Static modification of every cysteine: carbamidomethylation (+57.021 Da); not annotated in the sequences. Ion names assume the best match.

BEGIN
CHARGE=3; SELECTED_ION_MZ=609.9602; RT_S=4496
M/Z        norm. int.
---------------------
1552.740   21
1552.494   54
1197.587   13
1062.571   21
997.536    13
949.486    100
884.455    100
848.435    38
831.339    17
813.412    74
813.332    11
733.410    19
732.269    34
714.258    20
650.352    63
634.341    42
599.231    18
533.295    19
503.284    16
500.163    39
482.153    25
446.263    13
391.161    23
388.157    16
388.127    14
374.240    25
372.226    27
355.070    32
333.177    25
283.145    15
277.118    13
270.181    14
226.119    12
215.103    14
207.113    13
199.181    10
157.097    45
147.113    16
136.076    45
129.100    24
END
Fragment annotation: 147.113 y1; 374.240 y3; 503.284 y4; 650.352 y5; 813.412 y6; 884.455 y7; 997.536 y8; 732.269 b7; 831.339 b8; 500.163 b5-18; 599.231 b6-18; 714.258 b7-18; 813.332 b8-18; 215.103 int(DV); 277.118 int(FE); 391.161 int(FEN); 136.076 immonium Y
Peptide call: EGSEDVDVIAYFENIK - near certain, 99%
Formula: C81H122N18O30 | Precursor error: +0.7 ppm | Explained intensity: 47% | Cleavages seen: 8 of 15 | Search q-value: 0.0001 | From protein: Restriction endonuclease type IV Mrr domain-containing protein (TPHV1_130022, A0A0B7GQX1) | Order taken from the database: E1-D7, N14-I15

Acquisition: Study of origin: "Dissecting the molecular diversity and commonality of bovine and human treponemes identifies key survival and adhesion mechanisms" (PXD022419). The proteins were cleaved with trypsin. Mass spectrometer: Q Exactive.